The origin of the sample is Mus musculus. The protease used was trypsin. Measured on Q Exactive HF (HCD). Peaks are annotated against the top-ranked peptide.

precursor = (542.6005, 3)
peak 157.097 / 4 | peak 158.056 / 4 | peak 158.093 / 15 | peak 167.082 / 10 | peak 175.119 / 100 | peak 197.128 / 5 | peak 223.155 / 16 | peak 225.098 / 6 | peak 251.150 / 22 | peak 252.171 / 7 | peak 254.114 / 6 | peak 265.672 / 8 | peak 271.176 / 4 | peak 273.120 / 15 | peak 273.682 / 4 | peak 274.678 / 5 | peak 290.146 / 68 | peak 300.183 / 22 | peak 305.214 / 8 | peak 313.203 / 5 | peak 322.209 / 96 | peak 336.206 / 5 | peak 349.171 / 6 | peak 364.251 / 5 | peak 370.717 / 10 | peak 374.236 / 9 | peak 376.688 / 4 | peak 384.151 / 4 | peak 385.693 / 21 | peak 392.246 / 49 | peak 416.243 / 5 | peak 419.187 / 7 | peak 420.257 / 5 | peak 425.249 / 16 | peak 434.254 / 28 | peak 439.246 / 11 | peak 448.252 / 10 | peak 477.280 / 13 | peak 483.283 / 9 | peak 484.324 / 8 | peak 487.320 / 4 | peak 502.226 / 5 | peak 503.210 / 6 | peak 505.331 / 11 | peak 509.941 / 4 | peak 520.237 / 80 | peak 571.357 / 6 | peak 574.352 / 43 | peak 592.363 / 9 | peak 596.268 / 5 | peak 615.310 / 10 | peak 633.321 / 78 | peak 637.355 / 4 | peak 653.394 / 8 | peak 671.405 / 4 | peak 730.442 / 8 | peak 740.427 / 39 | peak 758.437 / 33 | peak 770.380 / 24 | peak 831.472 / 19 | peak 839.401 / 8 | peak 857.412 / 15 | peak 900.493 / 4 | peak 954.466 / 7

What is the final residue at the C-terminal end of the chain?
Residue: arginine (R).

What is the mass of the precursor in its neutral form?
First m/z − 1.00728, then × 3: 1624.780 Da.

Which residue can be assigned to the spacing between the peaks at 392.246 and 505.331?
They sit 113.085 apart, and that matches leucine or isoleucine (L/I) (residue mass 113.084).

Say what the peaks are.
y1 +R (175.119) | y2 +D (290.146) | y3 +E (419.187) | y4 +T (520.237) | y5 +L (633.321) | y6 +H (770.380) | y6^2 (385.693) | y7 +S (857.412) | y8 +P (954.466) | b1 +(+304.21)-S (392.246) | b2 +L (505.331) | y1-NH3 (158.093) | y2-NH3 (273.120) | y4-H2O (502.226) | y4-NH3 (503.210) | y5-H2O (615.310) | y6-H2O^2 (376.688) | y7-H2O (839.401) | b2-H2O (487.320) | b3-H3PO4 (574.352) | b4-H3PO4 (671.405) | b5-H3PO4 (758.437) | b6-H3PO4^2 (448.252) | a1 (364.251) | precursor-H3PO4^3 (509.941) | int. HL-CO (223.155) | int. SH (225.098) | int. HL (251.150) | whole tag (305.214)

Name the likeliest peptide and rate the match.
1. (+304.21)-SLS(+79.97)PSHLTEDR: 0.99

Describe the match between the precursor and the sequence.
The mass error is +0.9 ppm, as the calculated m/z is 542.6000.